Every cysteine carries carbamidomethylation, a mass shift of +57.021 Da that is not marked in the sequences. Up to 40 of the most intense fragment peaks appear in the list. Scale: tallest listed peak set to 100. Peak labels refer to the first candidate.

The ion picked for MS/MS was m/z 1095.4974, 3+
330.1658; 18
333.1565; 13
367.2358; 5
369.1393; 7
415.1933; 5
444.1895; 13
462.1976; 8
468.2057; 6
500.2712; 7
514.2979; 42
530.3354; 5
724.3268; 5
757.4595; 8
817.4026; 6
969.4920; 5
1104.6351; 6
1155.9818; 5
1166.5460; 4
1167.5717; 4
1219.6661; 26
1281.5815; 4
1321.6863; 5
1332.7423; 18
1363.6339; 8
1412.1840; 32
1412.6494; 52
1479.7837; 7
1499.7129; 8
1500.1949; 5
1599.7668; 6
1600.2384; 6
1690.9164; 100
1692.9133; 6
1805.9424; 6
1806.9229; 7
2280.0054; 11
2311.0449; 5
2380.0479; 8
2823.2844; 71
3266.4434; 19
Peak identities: 2823.28 [y23]; 514.30 [y4]; 444.19 [b4-H2O]; 333.16 [b3]; 2280.01 [y18]; 1363.63 [y22²⁺]; 462.20 [b4]; 817.40 [y7]; 1281.58 [y10]; 1166.55 [y9]
Putative IDs:
1. QGFEPPTFTGWFLGWDHDYWSTDPLER	0.90
Elemental formula: C156H202N36O44 | Calculated mass: 3283.4676 Da | Intensity explained: 31% | Backbone bonds with an ion: 8 of 26 | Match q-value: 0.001 | Measured neutral mass: 3283.470 Da | Order not shown by the fragments: Q1-F3, P6-T9, G10-H17, Y19-W20, S21-D23, P24-R27

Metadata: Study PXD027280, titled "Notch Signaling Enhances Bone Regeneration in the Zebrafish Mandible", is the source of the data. Organism: Danio rerio. Sample conditions: material: regenerating mandible tissue. Enzyme used for proteolysis: trypsin. Which instrument? Q Exactive HF. The peak lists were processed by MaxQuant, which moves fragments of known charge to their 1+ m/z.